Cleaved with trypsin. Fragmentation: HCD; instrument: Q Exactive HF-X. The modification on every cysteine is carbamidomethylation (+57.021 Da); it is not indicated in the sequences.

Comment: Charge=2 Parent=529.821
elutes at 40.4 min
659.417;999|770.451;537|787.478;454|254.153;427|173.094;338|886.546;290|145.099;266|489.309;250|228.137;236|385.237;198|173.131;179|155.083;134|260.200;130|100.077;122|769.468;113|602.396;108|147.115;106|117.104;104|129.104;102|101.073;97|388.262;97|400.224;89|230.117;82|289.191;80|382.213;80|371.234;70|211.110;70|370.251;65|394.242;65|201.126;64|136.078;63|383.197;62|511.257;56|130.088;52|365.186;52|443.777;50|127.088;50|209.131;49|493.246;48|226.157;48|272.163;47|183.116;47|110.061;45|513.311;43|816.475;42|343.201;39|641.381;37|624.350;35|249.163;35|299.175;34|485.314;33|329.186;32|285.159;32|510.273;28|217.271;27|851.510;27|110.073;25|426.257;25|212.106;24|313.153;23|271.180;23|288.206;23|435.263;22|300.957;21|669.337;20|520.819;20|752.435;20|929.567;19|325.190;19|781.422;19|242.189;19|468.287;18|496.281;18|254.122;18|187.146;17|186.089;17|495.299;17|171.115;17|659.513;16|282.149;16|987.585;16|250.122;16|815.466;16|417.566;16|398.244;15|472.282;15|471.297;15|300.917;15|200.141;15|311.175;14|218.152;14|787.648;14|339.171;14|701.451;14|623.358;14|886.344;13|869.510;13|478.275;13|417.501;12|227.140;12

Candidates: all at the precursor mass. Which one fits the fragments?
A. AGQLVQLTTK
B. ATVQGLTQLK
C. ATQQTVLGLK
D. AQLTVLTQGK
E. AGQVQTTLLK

Answer: B

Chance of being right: 99%
Peak assignments: 147.115 is y1+, 260.200 is y2+, 388.262 is y3+, 489.309 is y4+, 602.396 is y5+, 659.417 is y6+, 787.478 is y7+, 394.242 is y7++, 886.546 is y8+, 443.777 is y8++, 173.094 is b2+, 272.163 is b3+, 400.224 is b4+, 129.104 is y1-H2O+, 130.088 is y1-NH3+, 242.189 is y2-H2O+, 370.251 is y3-H2O+, 371.234 is y3-NH3+, 471.297 is y4-H2O+, 472.282 is y4-NH3+, 769.468 is y7-H2O+, 770.451 is y7-NH3+, 385.237 is y7-H2O++, 435.263 is y8-NH3++, 155.083 is b2-H2O+, 254.153 is b3-H2O+, 382.213 is b4-H2O+, 383.197 is b4-NH3+, 145.099 is a2+, 520.819 is p-H2O++, 171.115 is internal-GL, 173.131 is internal-TV-CO, 183.116 is internal-TV-H2O, 186.089 is internal-QG, 200.141 is internal-VQ-CO, 201.126 is internal-TV, 212.106 is internal-TQ-H2O, 228.137 is internal-VQ, 230.117 is internal-TQ, 285.159 is internal-VQG, 299.175 is internal-QGL, 311.175 is internal-TVQ-H2O, 325.190 is internal-LTQ-H2O, 329.186 is internal-TVQ, 343.201 is internal-LTQ, 398.244 is internal-VQGL, 101.073 is Q immonium